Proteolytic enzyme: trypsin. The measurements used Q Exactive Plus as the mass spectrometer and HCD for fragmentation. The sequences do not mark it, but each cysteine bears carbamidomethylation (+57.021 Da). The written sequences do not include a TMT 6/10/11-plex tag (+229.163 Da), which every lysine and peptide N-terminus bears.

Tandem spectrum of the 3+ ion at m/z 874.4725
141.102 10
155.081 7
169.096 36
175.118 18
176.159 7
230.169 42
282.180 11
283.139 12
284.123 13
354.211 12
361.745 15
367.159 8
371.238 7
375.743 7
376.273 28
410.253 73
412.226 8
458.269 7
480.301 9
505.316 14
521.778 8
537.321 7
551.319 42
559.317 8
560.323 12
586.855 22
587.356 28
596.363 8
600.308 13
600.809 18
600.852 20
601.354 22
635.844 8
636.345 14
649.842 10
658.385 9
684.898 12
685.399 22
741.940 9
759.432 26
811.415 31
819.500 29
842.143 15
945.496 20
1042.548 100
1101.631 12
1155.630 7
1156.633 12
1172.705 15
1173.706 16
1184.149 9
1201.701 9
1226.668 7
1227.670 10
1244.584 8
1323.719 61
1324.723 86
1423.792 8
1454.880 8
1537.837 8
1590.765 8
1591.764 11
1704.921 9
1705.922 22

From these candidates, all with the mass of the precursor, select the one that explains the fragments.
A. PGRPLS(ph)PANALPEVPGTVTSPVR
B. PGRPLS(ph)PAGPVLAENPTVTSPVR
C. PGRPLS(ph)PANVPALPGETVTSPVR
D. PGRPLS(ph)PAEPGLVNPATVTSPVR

C (PGRPLS(ph)PANVPALPGETVTSPVR). Totals of matched b and y ions: 9 for A, 8 for B, 16 for C and 8 for D.

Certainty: 0.99
Ion assignments:
1042.548,y10
1324.723,y13 M+1
410.253,b6-H3PO4^2+
1323.719,y13
551.319,b9-H3PO4^2+
230.169,whole tag
169.096,int PA
819.500,b6-H3PO4
759.432,y7
601.354,b10-H3PO4^2+ M+1
945.496,y9
600.852,b10-H3PO4^2+
175.118,y1
600.809,b9^2+ M+1
600.308,b9^2+
284.123,int PGE
283.139,int PAN
684.898,b12-H3PO4^2+
1101.631,b9-H3PO4
354.211,y3-NH3
282.180,int PAL
141.102,int PA-CO
649.842,b10^2+
1227.670,y12 M+1
658.385,y6
1704.921,y17
559.317,y5
521.778,y10^2+
1155.630,y11
375.743,b5^2+
1226.668,y12
371.238,y3
458.269,y4
155.081,int PG